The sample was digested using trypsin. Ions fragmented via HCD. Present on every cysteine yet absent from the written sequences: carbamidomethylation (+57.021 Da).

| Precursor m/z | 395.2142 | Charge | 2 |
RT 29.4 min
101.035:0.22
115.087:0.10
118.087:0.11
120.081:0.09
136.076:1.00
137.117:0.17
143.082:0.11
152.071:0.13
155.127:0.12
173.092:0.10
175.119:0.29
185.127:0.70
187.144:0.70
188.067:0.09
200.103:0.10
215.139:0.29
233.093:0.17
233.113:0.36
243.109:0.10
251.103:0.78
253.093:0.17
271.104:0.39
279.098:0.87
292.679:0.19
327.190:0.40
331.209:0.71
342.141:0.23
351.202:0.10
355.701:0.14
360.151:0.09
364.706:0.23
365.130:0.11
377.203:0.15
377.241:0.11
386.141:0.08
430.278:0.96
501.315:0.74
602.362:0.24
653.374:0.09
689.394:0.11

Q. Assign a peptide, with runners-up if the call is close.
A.
* [+43.0058]-GSTAVGVR (confidence 99%)

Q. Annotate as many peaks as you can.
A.
101.035 → b1
175.119 → y1
188.067 → b2
271.104 → b3-H2O
292.679 → y6-H2O^2+
331.209 → y3
342.141 → b4-H2O
360.151 → b4
430.278 → y4
501.315 → y5
602.362 → y6
689.394 → y7

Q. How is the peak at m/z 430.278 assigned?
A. Ion y4 is the peak at m/z 430.278: the last 4 residues (VGVR), charge 1+.

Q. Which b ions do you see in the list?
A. b1, b2 and b4.

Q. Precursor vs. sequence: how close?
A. Taking 395.2143 as the calculated m/z, the error equals -0.3 ppm.